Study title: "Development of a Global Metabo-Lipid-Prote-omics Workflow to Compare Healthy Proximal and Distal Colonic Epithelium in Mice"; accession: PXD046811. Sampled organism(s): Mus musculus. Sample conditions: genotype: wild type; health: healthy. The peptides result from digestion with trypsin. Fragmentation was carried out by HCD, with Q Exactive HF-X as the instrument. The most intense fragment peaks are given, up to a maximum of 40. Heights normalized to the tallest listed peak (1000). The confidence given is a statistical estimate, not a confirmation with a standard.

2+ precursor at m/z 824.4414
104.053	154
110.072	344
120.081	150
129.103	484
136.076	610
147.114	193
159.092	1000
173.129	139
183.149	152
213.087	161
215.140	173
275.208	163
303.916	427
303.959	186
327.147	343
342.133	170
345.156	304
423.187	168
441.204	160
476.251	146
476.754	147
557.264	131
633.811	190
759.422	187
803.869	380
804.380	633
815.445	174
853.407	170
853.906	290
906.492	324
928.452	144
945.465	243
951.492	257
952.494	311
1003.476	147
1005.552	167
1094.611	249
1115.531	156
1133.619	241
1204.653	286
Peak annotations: y1 147.114; y6 759.422; y7 906.492; y8 1005.552; y9 1133.619; y10 1204.653; b3 345.156; y1-H2O 129.103; b3-H2O 327.147; parent-H2O++ 815.445; imm F 120.081; imm W 159.092
Call: ASWVAQVFLQELEK
Reliability: 99%
Close rivals: -
PTMs: none | Formula: C77H118N18O22 | Calculated mass: 1646.8668 Da | Mass error: +0.9 ppm | Share of listed intensity explained: 37% | Measured neutral mass: 1646.868 Da